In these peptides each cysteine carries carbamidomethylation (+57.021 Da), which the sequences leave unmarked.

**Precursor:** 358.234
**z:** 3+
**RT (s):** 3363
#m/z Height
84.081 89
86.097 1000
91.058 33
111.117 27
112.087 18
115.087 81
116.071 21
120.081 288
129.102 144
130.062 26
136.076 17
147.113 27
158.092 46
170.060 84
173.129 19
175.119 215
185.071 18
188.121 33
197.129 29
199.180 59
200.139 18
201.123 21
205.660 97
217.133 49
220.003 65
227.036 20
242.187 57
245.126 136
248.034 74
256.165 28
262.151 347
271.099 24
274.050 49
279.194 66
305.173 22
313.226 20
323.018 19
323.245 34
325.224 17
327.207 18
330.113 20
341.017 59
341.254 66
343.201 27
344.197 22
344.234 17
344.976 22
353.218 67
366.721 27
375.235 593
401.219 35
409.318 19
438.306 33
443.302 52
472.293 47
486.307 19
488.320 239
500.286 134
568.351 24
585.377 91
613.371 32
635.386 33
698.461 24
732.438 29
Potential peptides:
1. LKVPFLISR - firm
Mods: none; Elemental formula: C52H89N13O11; Backbone bonds with an ion: 7 of 8; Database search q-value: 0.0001; Measured neutral mass: 1071.680 Da; Order taken from the database: L1-K2
Assigned peaks: 175.119 -> y1; 262.151 -> y2; 375.235 -> y3; 188.121 -> y3++; 488.320 -> y4; 635.386 -> y5; 732.438 -> y6; 366.721 -> y6++; 242.187 -> b2; 341.254 -> b3; 438.306 -> b4; 585.377 -> b5; 698.461 -> b6; 158.092 -> y1-NH3; 245.126 -> y2-NH3; 323.245 -> b3-H2O; 568.351 -> b5-NH3; 173.129 -> int. IS-CO; 197.129 -> int. VP; 201.123 -> int. IS; 325.224 -> int. KVP; 344.197 -> int. VPF; 472.293 -> int. KVPF; 84.081 -> Imm-K-NH3; 86.097 -> Imm-L/I; 112.087 -> Imm-R-NH3; 120.081 -> Imm-F

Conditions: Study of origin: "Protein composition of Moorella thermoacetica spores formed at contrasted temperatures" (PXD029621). The sample under study is from Moorella thermoacetica ATCC 39073. Experimental condition: strain: ATCC 39073; material: spores; treatment: sporulation at 55 °C; medium: meat liver agar; extract: total spore protein extract. Digestion of the proteins employed trypsin. MS instrument: Exactive Plus | fragmentation: HCD.